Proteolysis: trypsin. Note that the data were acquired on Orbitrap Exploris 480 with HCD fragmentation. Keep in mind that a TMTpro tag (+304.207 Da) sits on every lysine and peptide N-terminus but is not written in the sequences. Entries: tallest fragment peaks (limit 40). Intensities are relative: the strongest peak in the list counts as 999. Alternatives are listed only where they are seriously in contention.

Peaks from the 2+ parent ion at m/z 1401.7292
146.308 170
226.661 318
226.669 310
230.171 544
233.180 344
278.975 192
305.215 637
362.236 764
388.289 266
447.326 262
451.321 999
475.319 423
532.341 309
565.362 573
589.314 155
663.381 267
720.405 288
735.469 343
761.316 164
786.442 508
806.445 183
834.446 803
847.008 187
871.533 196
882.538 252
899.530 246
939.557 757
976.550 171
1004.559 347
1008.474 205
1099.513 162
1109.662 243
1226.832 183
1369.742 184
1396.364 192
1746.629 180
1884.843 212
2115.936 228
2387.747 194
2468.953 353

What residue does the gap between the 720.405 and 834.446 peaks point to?
gap=114.041; residue=asparagine (N); residue mass=114.043

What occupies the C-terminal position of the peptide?
K, lysine.

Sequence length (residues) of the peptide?
It has 23 residues.

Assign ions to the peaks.
y1 +K: 451.321
y2 +N: 565.362
y4 +GI: 735.469
y5 +F: 882.538
y6 +G: 939.557
y8 +GI: 1109.662
y10 +ME: 1369.742
b1 +G: 362.236
b2 +I: 475.319
b3 +G: 532.341
b4 +M: 663.381
b5 +G: 720.405
b6 +N: 834.446
b8 +IG: 1004.559
a2: 447.326
a6: 806.445
cleaved tag: 305.215

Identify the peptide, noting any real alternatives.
{"GIGMGNIGPAGM[Oxidation]GMEGIGFGINK": "very likely, 90%", "GIGMGNIGPAGMGM[Oxidation]EGIGFGINK": "long shot, 10%"}

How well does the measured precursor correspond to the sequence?
The error is -3.0 ppm relative to the theoretical m/z of 1401.7335.

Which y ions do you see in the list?
y1, y2, y4, y5, y6, y8 and y10.

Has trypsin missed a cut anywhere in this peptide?
None.